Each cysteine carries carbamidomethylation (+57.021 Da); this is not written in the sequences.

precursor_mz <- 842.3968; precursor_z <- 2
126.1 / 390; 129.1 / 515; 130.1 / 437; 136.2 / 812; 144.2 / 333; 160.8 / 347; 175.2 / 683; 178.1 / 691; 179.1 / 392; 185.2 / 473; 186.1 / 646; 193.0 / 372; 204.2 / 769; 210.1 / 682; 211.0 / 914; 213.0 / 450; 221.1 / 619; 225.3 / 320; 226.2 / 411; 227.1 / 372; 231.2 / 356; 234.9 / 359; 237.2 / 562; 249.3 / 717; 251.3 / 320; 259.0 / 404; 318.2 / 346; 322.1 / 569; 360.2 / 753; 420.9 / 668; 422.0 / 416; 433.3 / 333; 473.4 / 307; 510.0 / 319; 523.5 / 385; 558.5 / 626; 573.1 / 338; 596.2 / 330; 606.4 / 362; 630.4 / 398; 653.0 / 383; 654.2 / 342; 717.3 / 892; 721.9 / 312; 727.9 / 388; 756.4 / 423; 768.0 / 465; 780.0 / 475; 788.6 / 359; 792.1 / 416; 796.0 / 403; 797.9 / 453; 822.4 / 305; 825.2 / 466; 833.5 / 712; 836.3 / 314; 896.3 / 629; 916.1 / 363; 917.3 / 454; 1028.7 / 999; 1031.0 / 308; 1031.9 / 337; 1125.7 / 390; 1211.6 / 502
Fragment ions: y1 at 175.2 | y2 at 322.1 | y7 at 896.3 | y10 at 1211.6 | y10^2+ at 606.4 | y13^2+ at 792.1 | b2 at 231.2 | b3 at 360.2 | b4 at 473.4 | precursor-18^2+ at 833.5
Sequence: TEEISEVKMDAEFR
Match probability: 0.98
Modified residues: none | Theoretical neutral mass: 1682.7822 Da | Mass error: -1.8 ppm | Intensity explained: 17% | Cleavages seen: 7 of 13 | Protein match: Amyloid-beta precursor protein (APP, P05067) | Residues: 663-676 | Protein's organism: Homo sapiens | Precursor neutral mass: 1682.779 Da

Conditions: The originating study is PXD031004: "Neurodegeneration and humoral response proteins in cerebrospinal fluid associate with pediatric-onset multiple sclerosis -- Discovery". Source species: Homo sapiens. Sample conditions: material: cerebrospinal fluid; time: first demyelinating attack. Digestion: trypsin. These spectra were measured on Orbitrap Fusion. Expect fragment mass errors of up to 0.5 m/z.